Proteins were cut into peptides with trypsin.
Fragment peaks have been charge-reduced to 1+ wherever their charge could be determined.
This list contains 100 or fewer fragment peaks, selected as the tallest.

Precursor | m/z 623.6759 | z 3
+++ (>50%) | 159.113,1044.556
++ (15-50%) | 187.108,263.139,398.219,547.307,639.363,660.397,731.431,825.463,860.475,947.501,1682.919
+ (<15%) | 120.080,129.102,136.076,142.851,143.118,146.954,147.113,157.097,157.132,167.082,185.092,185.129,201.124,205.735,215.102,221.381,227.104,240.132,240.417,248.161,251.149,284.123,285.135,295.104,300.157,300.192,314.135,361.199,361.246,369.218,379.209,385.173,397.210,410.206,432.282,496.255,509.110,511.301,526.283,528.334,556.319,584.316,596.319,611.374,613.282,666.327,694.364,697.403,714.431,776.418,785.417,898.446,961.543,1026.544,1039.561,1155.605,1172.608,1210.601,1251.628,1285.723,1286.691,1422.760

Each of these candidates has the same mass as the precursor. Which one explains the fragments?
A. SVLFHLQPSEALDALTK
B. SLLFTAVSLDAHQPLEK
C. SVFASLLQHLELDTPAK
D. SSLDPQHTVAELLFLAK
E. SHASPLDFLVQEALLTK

Select A (SVLFHLQPSEALDALTK).

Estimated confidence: almost certain
Peak identities:
120.080 immonium F
129.102 y1-H2O
147.113 y1
157.097 int. PS-CO
157.132 int. AL-CO
159.113 a2
167.082 int. PS-H2O
185.092 int. PS
185.129 int. AL
187.108 b2
248.161 y2
251.149 int. HL
285.135 int. FH
300.157 int. ALD
300.192 b3
314.135 int. PSE
361.246 y3
379.209 int. HLQ
385.173 int. PSEA
398.219 int. LFH
432.282 y4
511.301 int. LFHL
547.307 y5
584.316 b5
596.319 b11-H2O^2+
613.282 int. PSEALD
660.397 y6
697.403 b6
731.431 y7
776.418 y14-H2O^2+
785.417 y14^2+
825.463 b7
860.475 y8
947.501 y9
1026.544 y10-H2O
1044.556 y10
1172.608 y11
1422.760 y13
1682.919 y15